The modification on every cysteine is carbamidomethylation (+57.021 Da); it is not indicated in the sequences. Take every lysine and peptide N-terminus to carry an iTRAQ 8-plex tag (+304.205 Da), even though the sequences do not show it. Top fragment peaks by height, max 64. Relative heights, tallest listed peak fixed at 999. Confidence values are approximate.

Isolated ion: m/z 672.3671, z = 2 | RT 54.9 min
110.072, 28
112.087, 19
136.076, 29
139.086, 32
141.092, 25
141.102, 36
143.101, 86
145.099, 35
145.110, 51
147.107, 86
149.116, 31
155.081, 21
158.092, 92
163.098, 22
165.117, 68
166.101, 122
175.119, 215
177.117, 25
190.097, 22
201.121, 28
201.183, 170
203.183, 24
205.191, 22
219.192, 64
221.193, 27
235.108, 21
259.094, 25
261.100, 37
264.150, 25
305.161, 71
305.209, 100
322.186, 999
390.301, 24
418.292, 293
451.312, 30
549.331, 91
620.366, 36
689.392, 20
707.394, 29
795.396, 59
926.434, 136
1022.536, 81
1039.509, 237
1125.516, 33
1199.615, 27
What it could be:
- LMASLSDFR [near certain, 98%]
Formula: C52[13C]7H98N15[15N]O17S; Monoisotopic mass: 1342.7222 Da; Precursor error: -1.9 ppm; Matched intensity: 61%; Bond coverage: 6 of 8; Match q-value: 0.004; Measured neutral mass: 1342.720 Da; Order not shown by the fragments: L5-D7
Peak assignments: 175.119 y1, 322.186 y2, 795.396 y7, 926.434 y8, 418.292 b1, 549.331 b2, 620.366 b3, 707.394 b4, 1022.536 b7, 158.092 y1-NH3, 305.161 y2-NH3, 689.392 b4-H2O, 390.301 a1, 201.121 int(SL), 112.087 R-NH3 immonium, 305.209 cleaved tag

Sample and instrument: Protease: trypsin. Source instrument: Q Exactive.